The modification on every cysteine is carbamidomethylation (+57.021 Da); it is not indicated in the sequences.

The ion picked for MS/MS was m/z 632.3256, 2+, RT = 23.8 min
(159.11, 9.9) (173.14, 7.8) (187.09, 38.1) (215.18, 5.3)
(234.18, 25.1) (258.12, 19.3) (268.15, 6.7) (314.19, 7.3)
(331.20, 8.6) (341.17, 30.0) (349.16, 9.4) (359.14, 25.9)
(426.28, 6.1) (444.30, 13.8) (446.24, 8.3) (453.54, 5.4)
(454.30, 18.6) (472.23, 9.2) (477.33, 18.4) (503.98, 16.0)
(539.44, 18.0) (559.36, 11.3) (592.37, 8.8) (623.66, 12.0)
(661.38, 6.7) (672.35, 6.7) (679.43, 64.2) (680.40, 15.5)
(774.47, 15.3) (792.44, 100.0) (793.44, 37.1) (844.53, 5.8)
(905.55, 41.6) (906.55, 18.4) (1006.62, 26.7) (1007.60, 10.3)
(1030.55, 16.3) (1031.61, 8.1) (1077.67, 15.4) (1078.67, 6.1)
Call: GEATIISDKDSK (firm, 99%)
Modifications: none
Monoisotopic mass: 1262.6354 Da
Backbone bonds with an ion: 10 of 11
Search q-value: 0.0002
Peaks accounted for:
| m/z | ion |
|---|---|
| 159.11 | a2 |
| 187.09 | b2 |
| 234.18 | y2 |
| 258.12 | b3 |
| 331.20 | a4 or y3-18 |
| 341.17 | b4-18 |
| 349.16 | y3 |
| 359.14 | b4 |
| 444.30 | a5 |
| 453.54 | y8^2 |
| 454.30 | b5-18 |
| 472.23 | b5 |
| 477.33 | y4 |
| 503.98 | y9^2 |
| 539.44 | y10^2 |
| 559.36 | b11^2 |
| 592.37 | y5 |
| 623.66 | parent-18^2 |
| 661.38 | y6-18 |
| 672.35 | b7 |
| 679.43 | y6 |
| 680.40 | y6 13C |
| 774.47 | y7-18 |
| 792.44 | y7 |
| 793.44 | y7 13C |
| 905.55 | y8 |
| 906.55 | y8 13C |
| 1006.62 | y9 |
| 1007.60 | y9 13C |
| 1030.55 | b10 |
| 1031.61 | b10 13C |
| 1077.67 | y10 |
| 1078.67 | y10 13C |

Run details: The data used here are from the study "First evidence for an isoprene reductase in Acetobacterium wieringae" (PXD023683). Sample conditions: organism: enrichment culture (Acetobacterium wieringae and Comamonas sp.); material: cells; medium: H2/bicarbonate minimal medium; treatment: isoprene; time: 10 days. enzyme=trypsin. Precursors were fragmented using HCD; instrument: Orbitrap Fusion Lumos. Fragment tolerance: 0.5 m/z.